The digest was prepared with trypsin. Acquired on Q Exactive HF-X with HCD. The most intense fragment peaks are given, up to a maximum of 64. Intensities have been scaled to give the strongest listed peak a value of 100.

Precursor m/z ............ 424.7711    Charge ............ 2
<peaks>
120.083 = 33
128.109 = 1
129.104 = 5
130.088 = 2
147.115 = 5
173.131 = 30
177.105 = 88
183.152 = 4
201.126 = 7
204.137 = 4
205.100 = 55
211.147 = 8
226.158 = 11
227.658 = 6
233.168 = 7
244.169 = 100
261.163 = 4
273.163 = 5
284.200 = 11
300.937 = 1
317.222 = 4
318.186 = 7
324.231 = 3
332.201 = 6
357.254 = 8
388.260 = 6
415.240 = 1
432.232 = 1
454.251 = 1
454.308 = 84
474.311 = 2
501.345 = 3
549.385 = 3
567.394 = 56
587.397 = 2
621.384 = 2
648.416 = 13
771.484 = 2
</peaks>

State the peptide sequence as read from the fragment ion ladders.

Precursor m/z 424.7711 at 2+ works out to 847.528 Da neutral mass.

We read the y series from the C-terminus, starting from water plus a proton (19.018):
y1 147.115: +128.097 = K
y2 204.137: +57.022 = G
y3 317.222: +113.085 = L/I
y4 388.260: +71.038 = A
y5 501.345: +113.085 = L/I
y6 648.416: +147.071 = F
The last y ion falls 200.12 short of MH+, which corresponds to possibly L/I + S, or T + V

That gives <200.12>FLALGK; these steps do not settle the rest. L = Leu or Ile.

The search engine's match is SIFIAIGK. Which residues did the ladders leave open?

SI weighs 200.116, for the gap of 200.12.
Whole peptide: calculated 847.517 Da, measured 847.528.

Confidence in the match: firm
Ion assignments: immonium F 120.083 | a2 173.131 | y6 648.416 | b2 201.126 | y4 388.260 | y1 147.115 | y1-H2O 129.104 | y2 204.137 | y3 317.222 | y5 501.345 | y1-NH3 130.088